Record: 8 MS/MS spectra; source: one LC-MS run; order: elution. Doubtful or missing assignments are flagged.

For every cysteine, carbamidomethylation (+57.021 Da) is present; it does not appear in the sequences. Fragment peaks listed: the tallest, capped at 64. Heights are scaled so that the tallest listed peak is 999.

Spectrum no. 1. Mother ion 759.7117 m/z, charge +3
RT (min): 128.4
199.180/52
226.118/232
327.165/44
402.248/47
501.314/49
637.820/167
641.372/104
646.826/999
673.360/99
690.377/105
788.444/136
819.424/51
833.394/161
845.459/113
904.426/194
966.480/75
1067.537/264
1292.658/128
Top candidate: SRGIQVFGPASGSQACGDVGLGR as its M+1 isotope
Reliability: high
Next best: -
Calculated monoisotopic mass: 2275.1128 Da
Organism: Pseudomonas putida
Precursor neutral mass: 2276.113 Da (M+1 peak)
Identified fragments:
m/z 226.118: internal GPA
m/z 402.248: y(4)
m/z 501.314: y(5)
m/z 641.372: b(6)
m/z 673.360: y(7)
m/z 788.444: b(7)
m/z 833.394: y(8)
m/z 845.459: b(8)
m/z 904.426: y(9)

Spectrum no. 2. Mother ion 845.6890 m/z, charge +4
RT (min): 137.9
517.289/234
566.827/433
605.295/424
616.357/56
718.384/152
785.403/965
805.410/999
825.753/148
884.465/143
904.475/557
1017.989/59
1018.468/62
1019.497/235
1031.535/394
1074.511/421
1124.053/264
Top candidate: AIKHGAVLENVVLDANKHADYTDVSLTQNSR as its M+1 isotope
Reliability: moderate
Next best: AIKHGAVLENVVINDAKHADYTDVSLTQNSR as its M+1 isotope [very low]
Precursor neutral mass: 3378.727 Da (M+1 peak)
Identified fragments under the best match:
m/z 517.289: b(10)^2
m/z 566.827: b(11)^2
m/z 605.295: y(5)
m/z 616.357: b(12)^2
m/z 718.384: y(6)
m/z 805.410: y(7)
m/z 825.753: b(23)^3
m/z 904.475: y(8)
m/z 1019.497: y(9)
m/z 1074.511: y(19)^2
m/z 1124.053: y(20)^2

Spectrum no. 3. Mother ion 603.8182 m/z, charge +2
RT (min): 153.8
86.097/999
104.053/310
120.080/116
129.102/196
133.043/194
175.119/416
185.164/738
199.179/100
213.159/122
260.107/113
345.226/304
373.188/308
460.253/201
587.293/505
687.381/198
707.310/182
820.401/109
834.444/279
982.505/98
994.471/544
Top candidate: IVCFNIN[Deamidated]GLR
Reliability: very high
Next best: -
Calculated monoisotopic mass: 1205.6227 Da
Organism: Pseudomonas putida
Precursor neutral mass: 1205.622 Da
Identified fragments:
m/z 86.097: Imm-L/I
m/z 120.080: Imm-F
m/z 133.043: Imm-C(cam)
m/z 175.119: y(1)
m/z 185.164: a(2)
m/z 213.159: b(2)
m/z 260.107: internal VC
m/z 345.226: y(3)
m/z 373.188: b(3)
m/z 460.253: y(4)
m/z 687.381: y(6)
m/z 834.444: y(7)
m/z 994.471: y(8)

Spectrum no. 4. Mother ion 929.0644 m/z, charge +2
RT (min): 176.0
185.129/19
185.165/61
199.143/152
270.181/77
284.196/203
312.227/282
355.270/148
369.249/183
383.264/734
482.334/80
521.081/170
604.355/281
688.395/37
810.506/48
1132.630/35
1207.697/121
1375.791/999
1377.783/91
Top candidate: VVIAVPAPQATPLLAATPK
Reliability: high
Next best: -
Calculated monoisotopic mass: 1856.1135 Da
Organism: Pseudomonas putida
Precursor neutral mass: 1856.114 Da
Identified fragments:
m/z 185.129: internal IA
m/z 199.143: b(2)
m/z 284.196: internal VIA
m/z 312.227: b(3)
m/z 355.270: a(4)
m/z 369.249: internal LLAA
m/z 383.264: b(4)
m/z 482.334: b(5)
m/z 604.355: y(12)^2
m/z 688.395: y(14)^2
m/z 810.506: y(8)
m/z 1207.697: y(12)
m/z 1375.791: y(14)

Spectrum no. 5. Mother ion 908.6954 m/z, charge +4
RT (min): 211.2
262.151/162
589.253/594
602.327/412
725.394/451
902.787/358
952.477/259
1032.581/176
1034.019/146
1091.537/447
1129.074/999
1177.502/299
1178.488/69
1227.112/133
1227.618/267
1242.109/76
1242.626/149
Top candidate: HDHVSPNFDQPVPSLADCLGLLAAESASVPKDSR as its M+2 isotope
Reliability: low
Next best: -
Precursor neutral mass: 3630.752 Da (M+2 peak)
Identified fragments:
m/z 262.151: y(2)
m/z 589.253: b(10)^2
m/z 602.327: y(5)
m/z 1129.074: y(22)^2
m/z 1177.502: b(10)

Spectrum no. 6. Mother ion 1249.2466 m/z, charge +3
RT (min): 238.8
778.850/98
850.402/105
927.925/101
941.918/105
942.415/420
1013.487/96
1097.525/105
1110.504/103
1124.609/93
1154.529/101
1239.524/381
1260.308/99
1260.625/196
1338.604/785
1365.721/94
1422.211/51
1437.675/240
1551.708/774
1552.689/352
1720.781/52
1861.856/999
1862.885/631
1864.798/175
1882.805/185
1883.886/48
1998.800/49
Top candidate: YEPNHPAANKDGYVYYPNVNVVEEMADMISASR as its M+2 isotope
Reliability: high
Next best: -
Calculated monoisotopic mass: 3742.7032 Da
Organism: Pseudomonas putida
Precursor neutral mass: 3744.718 Da (M+2 peak)
Identified fragments:
m/z 778.850: b(14)^2
m/z 850.402: y(8)
m/z 941.918: b(16)^2
m/z 942.415: b(16)^2 13C
m/z 1110.504: y(10)
m/z 1239.524: y(11)
m/z 1338.604: y(12)
m/z 1437.675: y(13)
m/z 1551.708: y(14)
m/z 1861.856: y(17)
m/z 1864.798: b(16)-H2O
m/z 1882.805: b(16)

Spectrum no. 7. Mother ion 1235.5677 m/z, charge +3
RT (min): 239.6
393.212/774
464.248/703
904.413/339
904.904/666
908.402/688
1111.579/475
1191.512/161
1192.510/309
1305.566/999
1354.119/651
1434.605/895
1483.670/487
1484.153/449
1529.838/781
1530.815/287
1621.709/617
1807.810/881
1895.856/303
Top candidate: GQLEGGIAMGIGHALTEEMPLYEGGPGEGDWNFNR as its M+2 isotope
Reliability: low
Next best: -
Precursor neutral mass: 3703.681 Da (M+2 peak)
Identified fragments:
m/z 904.413: y(16)^2
m/z 908.402: y(7)
m/z 1191.512: y(10)
m/z 1192.510: y(10) 13C
m/z 1305.566: y(12)
m/z 1434.605: y(13)
m/z 1807.810: y(16)

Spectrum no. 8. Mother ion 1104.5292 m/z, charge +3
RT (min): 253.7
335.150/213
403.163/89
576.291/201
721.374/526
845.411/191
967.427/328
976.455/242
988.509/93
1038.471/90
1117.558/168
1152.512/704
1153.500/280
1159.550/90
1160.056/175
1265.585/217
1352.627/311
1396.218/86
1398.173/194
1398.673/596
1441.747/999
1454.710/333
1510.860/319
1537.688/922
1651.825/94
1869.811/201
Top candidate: SPSMIFDDVVHLSDYYPNLEAAWELKDR as its M+1 isotope
Reliability: low
Next best: -
Precursor neutral mass: 3310.566 Da (M+1 peak)
Identified fragments:
m/z 403.163: b(4)
m/z 721.374: y(12)^2
m/z 976.455: y(16)-H2O^2
m/z 988.509: y(8)
m/z 1117.558: y(9)
m/z 1153.500: b(20)-NH3^2
m/z 1160.056: y(19)^2
m/z 1398.173: y(23)^2
m/z 1398.673: y(23)^2 13C
m/z 1441.747: y(12)
m/z 1454.710: y(24)^2
m/z 1869.811: b(16)

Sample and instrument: The sample is from Pseudomonas putida KT2440. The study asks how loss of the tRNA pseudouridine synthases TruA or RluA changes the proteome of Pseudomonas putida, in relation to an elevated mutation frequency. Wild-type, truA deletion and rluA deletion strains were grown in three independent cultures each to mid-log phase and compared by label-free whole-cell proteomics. Recorded for this sample: strain: PaW85 (KT2440 isogenic); material: whole cells; genotype: rluA deletion; medium: M9 glucose + casamino acids; time: mid-log phase. The protein sample was treated with trypsin for digestion. Mass spectrometer used: LTQ Orbitrap XL.